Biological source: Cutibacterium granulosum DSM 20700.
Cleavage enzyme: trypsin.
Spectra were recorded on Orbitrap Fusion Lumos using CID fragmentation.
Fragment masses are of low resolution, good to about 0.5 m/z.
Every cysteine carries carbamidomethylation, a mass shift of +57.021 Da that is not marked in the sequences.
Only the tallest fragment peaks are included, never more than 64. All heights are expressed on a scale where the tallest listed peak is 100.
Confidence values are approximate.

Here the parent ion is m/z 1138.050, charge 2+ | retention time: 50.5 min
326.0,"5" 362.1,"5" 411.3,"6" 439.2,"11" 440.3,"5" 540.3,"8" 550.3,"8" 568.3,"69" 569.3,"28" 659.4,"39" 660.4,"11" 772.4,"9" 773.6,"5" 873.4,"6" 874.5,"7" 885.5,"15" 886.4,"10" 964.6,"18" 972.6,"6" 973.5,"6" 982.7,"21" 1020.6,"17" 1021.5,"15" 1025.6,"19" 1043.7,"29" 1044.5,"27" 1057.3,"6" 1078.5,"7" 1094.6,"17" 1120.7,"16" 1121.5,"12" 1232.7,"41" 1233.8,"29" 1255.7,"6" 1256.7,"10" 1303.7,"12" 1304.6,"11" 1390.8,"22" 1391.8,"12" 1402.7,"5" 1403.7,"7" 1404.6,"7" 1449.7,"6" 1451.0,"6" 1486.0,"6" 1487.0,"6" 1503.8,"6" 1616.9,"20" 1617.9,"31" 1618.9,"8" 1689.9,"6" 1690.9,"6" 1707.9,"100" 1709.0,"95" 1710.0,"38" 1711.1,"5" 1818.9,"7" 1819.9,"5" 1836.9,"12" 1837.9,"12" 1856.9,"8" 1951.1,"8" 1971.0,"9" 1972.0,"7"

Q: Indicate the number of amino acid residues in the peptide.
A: A total of 22 residues.

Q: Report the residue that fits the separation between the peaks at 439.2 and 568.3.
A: gap=129.1; residue=glutamate (E); residue mass=129.0

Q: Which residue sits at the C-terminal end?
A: That is lysine (K).

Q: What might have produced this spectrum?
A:
1) STHLEPGYSAPDFTLPAADGTK (prob. 0.99)

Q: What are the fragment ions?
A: a4 = 411.3 | b4 = 439.2 | a5 = 540.3 | b5-H2O = 550.3 | b5 = 568.3 | b5 iso1 = 569.3 | y7 = 659.4 | y7 iso1 = 660.4 | y8 = 772.4 | y8 iso1 = 773.6 | y9 = 873.4 | b8 = 885.5 | b8 iso1 = 886.4 | b9 = 972.6 | y10 = 1020.6 | b10-H2O = 1025.6 | b10 = 1043.7 | y21^2+ = 1094.6 | y12 = 1232.7 | y12 iso1 = 1233.8 | b12 = 1255.7 | y13 = 1303.7 | y13 iso1 = 1304.6 | y14 = 1390.8 | y14 iso1 = 1391.8 | b13 = 1402.7 | b14 = 1503.8 | b15 = 1616.9 | y17-H2O = 1689.9 | y17 = 1707.9 | y17 iso1 = 1709.0 | y18-H2O = 1818.9 | y18 = 1836.9 | b19 = 1971.0 | b19 iso1 = 1972.0

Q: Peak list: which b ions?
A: b4, b5, b8, b9, b10, b12, b13, b14, b15 and b19.

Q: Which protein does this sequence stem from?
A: thioredoxin-dependent peroxiredoxin (H641_07977, U1EVB6), residues 2 to 23; the same sequence is also encoded elsewhere (other genes: 1).

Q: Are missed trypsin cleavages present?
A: Zero missed sites.

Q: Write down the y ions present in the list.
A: y7, y8, y9, y10, y12, y13, y14, y17, y18 and y21.